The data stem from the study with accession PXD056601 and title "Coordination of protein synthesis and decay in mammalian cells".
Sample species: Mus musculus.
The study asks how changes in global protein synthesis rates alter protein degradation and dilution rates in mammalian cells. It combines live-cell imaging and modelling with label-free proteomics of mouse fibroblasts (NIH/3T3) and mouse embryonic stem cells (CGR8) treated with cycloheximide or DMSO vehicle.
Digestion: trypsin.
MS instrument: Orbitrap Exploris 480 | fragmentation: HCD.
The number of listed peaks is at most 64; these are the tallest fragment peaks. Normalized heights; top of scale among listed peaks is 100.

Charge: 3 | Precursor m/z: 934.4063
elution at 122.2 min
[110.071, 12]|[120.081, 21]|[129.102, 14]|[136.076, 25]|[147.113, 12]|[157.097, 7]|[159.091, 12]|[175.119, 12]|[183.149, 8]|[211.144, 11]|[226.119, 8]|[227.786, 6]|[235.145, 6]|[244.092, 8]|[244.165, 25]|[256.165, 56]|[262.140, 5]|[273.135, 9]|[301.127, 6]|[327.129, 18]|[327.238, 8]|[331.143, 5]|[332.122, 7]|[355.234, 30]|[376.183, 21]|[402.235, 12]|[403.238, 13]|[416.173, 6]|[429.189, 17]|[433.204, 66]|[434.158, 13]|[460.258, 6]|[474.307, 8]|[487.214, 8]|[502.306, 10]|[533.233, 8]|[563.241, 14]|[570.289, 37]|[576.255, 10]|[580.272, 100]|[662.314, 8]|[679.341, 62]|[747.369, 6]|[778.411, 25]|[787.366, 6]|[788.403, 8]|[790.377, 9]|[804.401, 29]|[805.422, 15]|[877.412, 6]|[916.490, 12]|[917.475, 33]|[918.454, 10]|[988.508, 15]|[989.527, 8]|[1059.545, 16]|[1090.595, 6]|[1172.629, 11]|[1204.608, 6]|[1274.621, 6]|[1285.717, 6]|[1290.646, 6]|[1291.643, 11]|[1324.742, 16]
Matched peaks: 120.081 [F immonium], 129.102 [y1-H2O], 136.076 [Y immonium], 147.113 [y1], 159.091 [W immonium], 244.165 [y2], 273.135 [a2], 301.127 [b2], 429.189 [b3], 570.289 [y5], 576.255 [b4], 790.377 [y7], 877.412 [y8]
Suggested sequence: NWQFVENLQDLDSDYGSGYPNDPK (prob. 90%)
Chemical formula: C124H173N31O44
Monoisotopic mass: 2800.2253 Da
From protein: Ribonuclease H2 subunit A (Rnaseh2a, Q9CWY8)
Residues: 193-216
Observed mass: 2800.197 Da